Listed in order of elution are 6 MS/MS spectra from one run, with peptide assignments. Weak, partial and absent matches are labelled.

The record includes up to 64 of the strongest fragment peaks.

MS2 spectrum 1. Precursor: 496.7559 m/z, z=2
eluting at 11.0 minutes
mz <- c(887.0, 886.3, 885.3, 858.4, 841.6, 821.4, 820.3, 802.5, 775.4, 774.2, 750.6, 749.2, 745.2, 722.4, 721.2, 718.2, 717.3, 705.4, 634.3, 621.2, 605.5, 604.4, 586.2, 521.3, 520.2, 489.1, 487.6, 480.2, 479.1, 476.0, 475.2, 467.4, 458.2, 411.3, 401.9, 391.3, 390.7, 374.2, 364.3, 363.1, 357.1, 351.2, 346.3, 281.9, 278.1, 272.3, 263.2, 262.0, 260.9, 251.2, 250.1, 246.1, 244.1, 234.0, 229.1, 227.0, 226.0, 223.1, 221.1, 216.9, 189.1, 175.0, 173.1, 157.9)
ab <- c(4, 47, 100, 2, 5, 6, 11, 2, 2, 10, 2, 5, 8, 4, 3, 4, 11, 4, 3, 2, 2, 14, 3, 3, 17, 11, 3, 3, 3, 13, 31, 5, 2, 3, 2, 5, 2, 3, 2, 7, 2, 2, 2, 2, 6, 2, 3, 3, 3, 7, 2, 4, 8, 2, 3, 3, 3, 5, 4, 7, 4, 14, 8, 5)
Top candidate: TAVSQTETR [good]
Explained peaks: 173.1 b2; 175.0 y1; 244.1 a3; 489.1 y4-17; 634.3 y5; 717.3 b7; 718.2 b7 isotope; 721.2 y6; 820.3 y7; 821.4 y7 isotope

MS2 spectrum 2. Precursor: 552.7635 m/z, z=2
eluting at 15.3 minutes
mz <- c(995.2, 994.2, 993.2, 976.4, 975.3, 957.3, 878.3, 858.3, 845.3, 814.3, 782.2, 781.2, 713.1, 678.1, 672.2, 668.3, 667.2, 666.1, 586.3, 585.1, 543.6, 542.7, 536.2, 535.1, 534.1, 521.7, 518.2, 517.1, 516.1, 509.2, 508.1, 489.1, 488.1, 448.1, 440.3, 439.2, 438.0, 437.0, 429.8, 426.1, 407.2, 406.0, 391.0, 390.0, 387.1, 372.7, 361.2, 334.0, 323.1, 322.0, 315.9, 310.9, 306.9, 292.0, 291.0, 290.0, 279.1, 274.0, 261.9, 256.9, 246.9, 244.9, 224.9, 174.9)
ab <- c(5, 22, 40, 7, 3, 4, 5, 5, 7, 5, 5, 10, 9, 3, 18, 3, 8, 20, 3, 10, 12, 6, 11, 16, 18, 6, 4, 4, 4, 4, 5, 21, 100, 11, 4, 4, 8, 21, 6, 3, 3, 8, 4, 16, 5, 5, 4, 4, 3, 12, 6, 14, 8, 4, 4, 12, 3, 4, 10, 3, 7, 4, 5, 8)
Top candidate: MDSVSHSVSR [good]
Explained peaks: 174.9 y1; 244.9 y2-17; 246.9 b2; 261.9 y2; 315.9 b3-18; 334.0 b3; 361.2 y3; 448.1 y4; 543.6 prec-18^2; 585.1 y5; 672.2 y6; 858.3 y8

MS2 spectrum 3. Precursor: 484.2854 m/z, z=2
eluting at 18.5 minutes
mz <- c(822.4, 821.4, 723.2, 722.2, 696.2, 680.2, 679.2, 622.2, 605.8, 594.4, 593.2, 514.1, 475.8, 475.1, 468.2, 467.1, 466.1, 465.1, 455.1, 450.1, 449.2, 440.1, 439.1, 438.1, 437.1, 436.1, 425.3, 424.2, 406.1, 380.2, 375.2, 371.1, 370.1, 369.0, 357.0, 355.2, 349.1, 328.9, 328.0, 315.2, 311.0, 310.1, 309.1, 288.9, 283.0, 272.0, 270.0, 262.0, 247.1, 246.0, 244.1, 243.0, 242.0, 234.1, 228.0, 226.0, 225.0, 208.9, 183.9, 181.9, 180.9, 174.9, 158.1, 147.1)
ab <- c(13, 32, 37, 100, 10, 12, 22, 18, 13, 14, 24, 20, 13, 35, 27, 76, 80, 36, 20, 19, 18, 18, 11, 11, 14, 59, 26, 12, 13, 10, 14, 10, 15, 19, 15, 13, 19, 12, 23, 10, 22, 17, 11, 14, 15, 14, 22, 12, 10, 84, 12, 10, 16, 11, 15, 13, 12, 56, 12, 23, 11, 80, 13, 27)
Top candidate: RLPPEEVK [good]
Explained peaks: 147.1 y1; 228.0 y2-18; 242.0 a2; 246.0 y2; 270.0 b2; 349.1 b3-18; 357.0 y3-18; 375.2 y3; 406.1 y7^2; 475.1 prec-18^2; 593.2 b5; 722.2 b6; 723.2 b6 isotope; 821.4 b7; 822.4 b7 isotope

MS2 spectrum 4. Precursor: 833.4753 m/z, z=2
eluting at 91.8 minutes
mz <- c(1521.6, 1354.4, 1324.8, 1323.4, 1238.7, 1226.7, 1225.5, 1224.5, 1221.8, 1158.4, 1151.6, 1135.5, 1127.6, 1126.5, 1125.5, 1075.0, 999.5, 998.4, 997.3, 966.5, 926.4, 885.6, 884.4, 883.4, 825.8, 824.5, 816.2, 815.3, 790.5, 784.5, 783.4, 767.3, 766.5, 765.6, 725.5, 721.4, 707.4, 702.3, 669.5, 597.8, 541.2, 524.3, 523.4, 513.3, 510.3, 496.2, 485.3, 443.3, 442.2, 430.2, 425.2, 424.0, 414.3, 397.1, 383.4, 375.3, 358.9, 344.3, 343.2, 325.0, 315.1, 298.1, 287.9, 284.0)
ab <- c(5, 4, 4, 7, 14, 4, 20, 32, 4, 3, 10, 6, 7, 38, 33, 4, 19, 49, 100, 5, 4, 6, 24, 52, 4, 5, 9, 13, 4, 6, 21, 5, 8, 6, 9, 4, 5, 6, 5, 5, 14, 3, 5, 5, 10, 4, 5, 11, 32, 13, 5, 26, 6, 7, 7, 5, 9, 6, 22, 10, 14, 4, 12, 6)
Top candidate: SAALVVKNPYLTYAR [good]
Explained peaks: 315.1 a4; 325.0 b4-18; 343.2 b4; 414.3 a5; 424.0 b5-18; 425.2 b5-18 isotope; 442.2 b5; 443.3 b5 isotope; 510.3 y4; 513.3 a6; 541.2 b6; 669.5 b7; 766.5 b8-17; 783.4 b8; 784.5 b8 isotope; 824.5 prec-18^2; 883.4 y7; 884.4 y7 isotope; 997.3 y8; 998.4 y8 isotope; 1125.5 y9; 1224.5 y10; 1225.5 y10 isotope

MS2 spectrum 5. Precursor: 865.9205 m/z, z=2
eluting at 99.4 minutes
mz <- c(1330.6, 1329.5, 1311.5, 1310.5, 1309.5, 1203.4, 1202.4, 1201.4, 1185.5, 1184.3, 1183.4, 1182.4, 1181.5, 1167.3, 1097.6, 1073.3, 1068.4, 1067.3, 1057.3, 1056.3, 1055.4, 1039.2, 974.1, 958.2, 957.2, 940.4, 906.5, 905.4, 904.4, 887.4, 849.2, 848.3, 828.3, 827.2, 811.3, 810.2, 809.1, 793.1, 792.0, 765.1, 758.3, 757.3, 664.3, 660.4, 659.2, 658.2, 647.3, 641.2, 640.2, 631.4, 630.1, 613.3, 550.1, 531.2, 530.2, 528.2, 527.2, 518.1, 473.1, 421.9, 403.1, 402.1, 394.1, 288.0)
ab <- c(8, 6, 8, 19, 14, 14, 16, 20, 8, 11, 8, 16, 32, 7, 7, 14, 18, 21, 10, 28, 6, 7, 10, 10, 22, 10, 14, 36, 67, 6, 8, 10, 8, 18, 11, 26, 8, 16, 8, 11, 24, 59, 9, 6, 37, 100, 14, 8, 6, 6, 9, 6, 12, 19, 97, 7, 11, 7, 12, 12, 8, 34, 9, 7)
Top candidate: NSGYQNYFVQGANLR [firm]
Explained peaks: 288.0 y2; 394.1 a4; 402.1 y3; 403.1 y3 isotope; 421.9 b4; 473.1 y4; 530.2 y5; 531.2 y5 isotope; 550.1 b5; 640.2 y6-18; 641.2 y6-17; 658.2 y6; 659.2 y6 isotope; 664.3 b6; 757.3 y7; 758.3 y7 isotope; 809.1 b7-18 or y14^2; 810.2 b7-17; 811.3 b7-17 isotope; 827.2 b7; 828.3 b7 isotope; 887.4 y8-17; 904.4 y8; 905.4 y8 isotope; 957.2 b8-17; 958.2 b8-17 isotope; 974.1 b8; 1055.4 b9-18; 1056.3 b9-17; 1057.3 b9-17 isotope; 1067.3 y9; 1068.4 y9 isotope; 1073.3 b9; 1181.5 y10; 1182.4 y10 isotope; 1184.3 b10-17; 1185.5 b10-17 isotope; 1201.4 b10; 1202.4 b10 isotope; 1309.5 y11; 1329.5 b12

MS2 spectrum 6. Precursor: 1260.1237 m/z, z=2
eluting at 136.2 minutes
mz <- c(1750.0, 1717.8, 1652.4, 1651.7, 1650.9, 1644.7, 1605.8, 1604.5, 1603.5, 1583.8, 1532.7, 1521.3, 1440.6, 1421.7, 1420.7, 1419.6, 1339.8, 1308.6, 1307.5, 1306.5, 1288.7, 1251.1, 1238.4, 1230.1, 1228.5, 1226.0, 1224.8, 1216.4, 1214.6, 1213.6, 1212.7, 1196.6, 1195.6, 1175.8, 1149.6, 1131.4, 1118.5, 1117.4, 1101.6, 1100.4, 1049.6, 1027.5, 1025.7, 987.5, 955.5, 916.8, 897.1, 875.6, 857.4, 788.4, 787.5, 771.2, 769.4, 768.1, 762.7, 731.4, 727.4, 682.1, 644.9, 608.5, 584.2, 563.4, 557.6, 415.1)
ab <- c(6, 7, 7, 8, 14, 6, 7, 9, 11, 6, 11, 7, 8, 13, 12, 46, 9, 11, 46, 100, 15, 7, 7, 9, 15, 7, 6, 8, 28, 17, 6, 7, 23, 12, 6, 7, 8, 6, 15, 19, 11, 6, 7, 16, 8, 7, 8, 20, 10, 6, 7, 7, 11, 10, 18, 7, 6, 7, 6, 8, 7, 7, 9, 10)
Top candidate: GQM[Oxidation]PEDEIALLPEEYQVESVVK [tentative]
Explained peaks: 415.1 y4-17; 771.2 y7-17; 987.5 b9; 1100.4 b10; 1101.6 b10 isotope; 1195.6 b11-18; 1196.6 b11-18 isotope; 1213.6 b11; 1251.1 prec-18^2; 1306.5 y11; 1307.5 y11 isotope; 1419.6 y12; 1420.7 y12 isotope; 1421.7 b13-18; 1532.7 y13; 1603.5 y14; 1604.5 y14 isotope

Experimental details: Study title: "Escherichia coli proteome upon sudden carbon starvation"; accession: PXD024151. Sample from Escherichia coli. Sample details: material: cells. Cleaved with trypsin. Fragmentation by CID; spectra measured on LTQ Orbitrap Elite. Fragment m/z values are accurate only to about 0.5.